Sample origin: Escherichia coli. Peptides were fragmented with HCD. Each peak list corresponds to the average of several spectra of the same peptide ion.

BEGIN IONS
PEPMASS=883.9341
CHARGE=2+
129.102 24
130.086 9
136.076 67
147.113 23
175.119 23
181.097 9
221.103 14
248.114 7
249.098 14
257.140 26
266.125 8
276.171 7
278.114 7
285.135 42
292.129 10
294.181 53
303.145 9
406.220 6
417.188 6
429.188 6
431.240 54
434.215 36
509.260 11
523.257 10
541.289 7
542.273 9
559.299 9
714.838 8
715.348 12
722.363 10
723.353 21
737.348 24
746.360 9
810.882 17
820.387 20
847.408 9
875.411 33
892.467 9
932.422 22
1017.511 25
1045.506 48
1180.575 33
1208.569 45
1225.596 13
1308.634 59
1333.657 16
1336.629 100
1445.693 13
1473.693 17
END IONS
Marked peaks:
129.102,y1-H2O+
130.086,y1-NH3+
136.076,immonium Y
147.113,y1+
257.140,int HF-CO
266.125,int QH
276.171,y2-H2O+
278.114,b2+
285.135,int HF
292.129,int YQ
294.181,y2+
406.220,a3+
417.188,b3-NH3+
429.188,int YQH
431.240,y3+
434.215,b3+
523.257,b9++
541.289,y4-H2O+
542.273,y4-NH3+
559.299,y4+
722.363,y5+
737.348,b12++
746.360,b6+
810.882,b13++
892.467,y7+
932.422,b8+
1017.511,a9+
1045.506,b9+
1180.575,a10+
1208.569,b10+
1308.634,a11+
1333.657,y11+
1336.629,b11+
1445.693,a12+
1473.693,b12+
Candidates, best first:
1. YNRPSQEGLYQHFK | 99%
Modified residues: none
Formula: C80H115N23O23
Calculated mass: 1765.8536 Da
Matched intensity: 81%
Species: Escherichia coli
Stretches of unproven order: Y1-N2, P4-Q6